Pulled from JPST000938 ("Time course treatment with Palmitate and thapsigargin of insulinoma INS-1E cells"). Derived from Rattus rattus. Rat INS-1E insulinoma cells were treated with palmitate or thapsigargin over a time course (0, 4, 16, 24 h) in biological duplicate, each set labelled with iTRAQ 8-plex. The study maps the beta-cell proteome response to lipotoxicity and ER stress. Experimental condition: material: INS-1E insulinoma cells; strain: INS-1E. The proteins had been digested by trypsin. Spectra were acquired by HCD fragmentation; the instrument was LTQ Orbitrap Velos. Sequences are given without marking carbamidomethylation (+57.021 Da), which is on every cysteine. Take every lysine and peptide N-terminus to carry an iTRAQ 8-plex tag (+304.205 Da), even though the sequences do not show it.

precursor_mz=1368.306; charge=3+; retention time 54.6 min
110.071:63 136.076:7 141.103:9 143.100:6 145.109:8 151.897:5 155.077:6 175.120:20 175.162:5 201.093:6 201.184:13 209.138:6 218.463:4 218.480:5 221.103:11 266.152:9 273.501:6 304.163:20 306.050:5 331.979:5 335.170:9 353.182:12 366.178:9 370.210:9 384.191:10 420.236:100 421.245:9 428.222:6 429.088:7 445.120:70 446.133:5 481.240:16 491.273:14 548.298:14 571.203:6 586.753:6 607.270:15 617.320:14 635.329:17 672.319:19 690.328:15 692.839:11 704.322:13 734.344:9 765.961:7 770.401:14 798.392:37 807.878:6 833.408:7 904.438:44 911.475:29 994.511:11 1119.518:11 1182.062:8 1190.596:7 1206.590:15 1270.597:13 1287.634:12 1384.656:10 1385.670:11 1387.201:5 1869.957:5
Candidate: DAGSYLM(ox)M(ox)EHVTGALSDLSFGEAPPASQPSLSSEER, 0.90
Elemental formula: C167[13C]7H272N45[15N]O64S2; Theoretical neutral mass: 4101.9090 Da; Cleavages seen: 13 of 35; Measured neutral mass: 4101.896 Da
Annotation:
mz,ion
110.071,imm H
136.076,imm Y
175.120,y1
266.152,int APP
304.163,y2
353.182,int PPAS
366.178,int EHV
384.191,int PASQ
420.236,b1
421.245,b1 iso1
481.240,int PPASQ
491.273,b2
548.298,b3
607.270,y5
617.320,b4-H2O
635.329,b4
692.839,y13^2
770.401,a5
798.392,b5
904.438,y8
911.475,b6
994.511,b7-CH4SO
1119.518,y10
1270.597,y12-NH3
1287.634,y12
1384.656,y13
1385.670,y13 iso1